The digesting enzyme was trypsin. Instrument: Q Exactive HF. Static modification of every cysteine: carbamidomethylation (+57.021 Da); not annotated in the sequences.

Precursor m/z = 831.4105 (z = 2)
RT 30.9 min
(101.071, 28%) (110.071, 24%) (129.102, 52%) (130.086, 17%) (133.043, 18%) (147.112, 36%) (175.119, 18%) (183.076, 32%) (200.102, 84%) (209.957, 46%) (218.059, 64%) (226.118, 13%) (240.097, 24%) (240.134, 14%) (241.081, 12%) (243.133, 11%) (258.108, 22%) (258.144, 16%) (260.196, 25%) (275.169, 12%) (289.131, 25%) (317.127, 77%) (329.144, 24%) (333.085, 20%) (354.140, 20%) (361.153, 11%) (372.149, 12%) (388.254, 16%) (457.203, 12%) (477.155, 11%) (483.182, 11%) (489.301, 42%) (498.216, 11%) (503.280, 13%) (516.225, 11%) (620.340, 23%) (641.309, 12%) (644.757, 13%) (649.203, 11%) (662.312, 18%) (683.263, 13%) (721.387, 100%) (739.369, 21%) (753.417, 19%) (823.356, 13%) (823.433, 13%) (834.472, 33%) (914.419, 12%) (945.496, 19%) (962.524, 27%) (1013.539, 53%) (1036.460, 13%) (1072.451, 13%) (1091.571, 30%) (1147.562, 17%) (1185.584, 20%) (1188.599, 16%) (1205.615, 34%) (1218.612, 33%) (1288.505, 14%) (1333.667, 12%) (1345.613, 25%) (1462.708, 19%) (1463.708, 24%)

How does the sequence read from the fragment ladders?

Precursor m/z 831.4105, charge 2+, neutral mass 1660.806 Da.

y series (read from the C-terminus; start 19.018, water plus a proton):
y1 147.112: +128.094 = K
y2 260.196: +113.084 = L/I
y3 388.254: +128.058 = Q
y4 489.301: +101.047 = T
y5 620.340: +131.039 = M
y6 721.387: +101.047 = T
y7 834.472: +113.085 = L/I
y8 962.524: +128.052 = Q
y9 1091.571: +129.047 = E
y10 1205.615: +114.044 = N
y11 1333.667: +128.052 = Q
y12 1462.708: +129.041 = E
Subtract the last y ion from the whole peptide (MH+): 199.11 = a gap (could be A + Q, in either order)

b ladder, starting at 1.007 for a proton, read from the N-terminus:
b2 200.102: +199.095 = a gap (could be A + Q, in either order)
b3 329.144: +129.042 = E
b4 457.203: +128.059 = Q

So far the sequence reads <199.095>EQNEQLTMTQLK, with masses in place of the unread parts. Leu and Ile weigh the same, so both are written L.

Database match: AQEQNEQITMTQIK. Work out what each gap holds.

- AQ: calculated 199.096, observed 199.095
Calculated mass 1660.809 Da; observed 1660.806 Da.

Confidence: 99%
Ions assigned: 101.07 -> imm Q, 129.10 -> y(1)-H2O, 130.09 -> y(1)-NH3, 147.11 -> y(1), 183.08 -> b(2)-NH3, 200.10 -> b(2), 260.20 -> y(2), 329.14 -> b(3), 354.14 -> int EQN-H2O, 361.15 -> int MTQ, 372.15 -> int EQN, 388.25 -> y(3), 457.20 -> b(4), 489.30 -> y(4), 620.34 -> y(5), 683.26 -> b(6)-NH3, 721.39 -> y(6), 834.47 -> y(7), 945.50 -> y(8)-NH3, 962.52 -> y(8), 1091.57 -> y(9), 1205.62 -> y(10), 1333.67 -> y(11), 1462.71 -> y(12), 1463.71 -> y(12) 13C
Likely also present: CGVCGDPYHLEVQK (2+, m/z 831.37): 218.06 -> b(2), 275.17 -> y(2), 317.13 -> b(3), 477.16 -> b(4), 503.28 -> y(4), 649.20 -> b(6), 753.42 -> y(6), 1013.54 -> y(8), 1185.58 -> y(10), 1288.51 -> b(11), 1345.61 -> y(11)